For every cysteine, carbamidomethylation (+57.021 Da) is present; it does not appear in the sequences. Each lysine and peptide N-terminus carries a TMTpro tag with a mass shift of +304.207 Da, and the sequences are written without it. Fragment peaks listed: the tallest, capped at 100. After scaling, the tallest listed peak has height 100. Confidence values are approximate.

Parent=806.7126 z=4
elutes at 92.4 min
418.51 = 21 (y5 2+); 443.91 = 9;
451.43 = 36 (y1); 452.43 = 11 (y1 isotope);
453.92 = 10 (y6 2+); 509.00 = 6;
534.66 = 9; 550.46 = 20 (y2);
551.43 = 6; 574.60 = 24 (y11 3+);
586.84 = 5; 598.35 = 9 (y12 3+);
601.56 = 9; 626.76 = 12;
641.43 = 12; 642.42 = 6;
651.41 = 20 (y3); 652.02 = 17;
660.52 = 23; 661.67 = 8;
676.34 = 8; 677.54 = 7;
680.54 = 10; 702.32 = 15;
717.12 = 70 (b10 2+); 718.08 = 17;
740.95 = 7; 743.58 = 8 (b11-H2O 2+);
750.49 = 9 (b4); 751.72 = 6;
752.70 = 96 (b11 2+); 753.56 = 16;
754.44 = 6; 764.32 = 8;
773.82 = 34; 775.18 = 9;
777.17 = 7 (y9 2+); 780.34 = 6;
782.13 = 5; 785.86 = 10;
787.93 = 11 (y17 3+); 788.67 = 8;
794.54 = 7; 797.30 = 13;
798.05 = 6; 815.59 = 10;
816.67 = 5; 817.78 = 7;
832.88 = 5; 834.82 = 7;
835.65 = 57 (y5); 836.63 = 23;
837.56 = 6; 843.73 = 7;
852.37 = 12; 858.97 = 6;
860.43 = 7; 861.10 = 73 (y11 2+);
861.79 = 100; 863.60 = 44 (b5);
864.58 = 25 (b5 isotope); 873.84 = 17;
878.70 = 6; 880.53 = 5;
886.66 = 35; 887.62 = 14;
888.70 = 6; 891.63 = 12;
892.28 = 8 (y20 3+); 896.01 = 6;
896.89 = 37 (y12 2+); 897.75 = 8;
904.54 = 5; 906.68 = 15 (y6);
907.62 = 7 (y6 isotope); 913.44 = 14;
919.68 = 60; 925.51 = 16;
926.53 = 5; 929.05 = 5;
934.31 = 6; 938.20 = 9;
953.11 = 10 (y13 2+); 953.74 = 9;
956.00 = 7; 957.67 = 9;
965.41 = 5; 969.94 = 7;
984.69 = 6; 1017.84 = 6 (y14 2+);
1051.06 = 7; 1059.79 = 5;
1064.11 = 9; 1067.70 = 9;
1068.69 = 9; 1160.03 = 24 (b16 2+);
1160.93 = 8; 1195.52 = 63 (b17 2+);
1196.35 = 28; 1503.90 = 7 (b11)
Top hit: DMAQLPETEIAPAKDVAPSTVK (almost certain, 99%)
PTMs: only the fixed ones
Molecular formula: C124[13C]21H242N28[15N]6O44S
Mass error: +6.9 ppm
Explained intensity: 46%
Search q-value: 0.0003
Organism: Homo sapiens
Precursor neutral mass: 3222.821 Da
Residues whose order the peaks leave open: D1-M2, A3-Q4, P6-T8, P12-A13, K14-V16, P18-S19

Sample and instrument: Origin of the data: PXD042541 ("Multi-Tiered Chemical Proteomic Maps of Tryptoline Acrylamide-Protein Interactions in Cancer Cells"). Derived from Homo sapiens. Conditions of this sample: strain: Ramos; material: cells. Digestion of the proteins employed trypsin. The experiment used CID for fragmentation. Fragment m/z values are accurate only to about 0.5.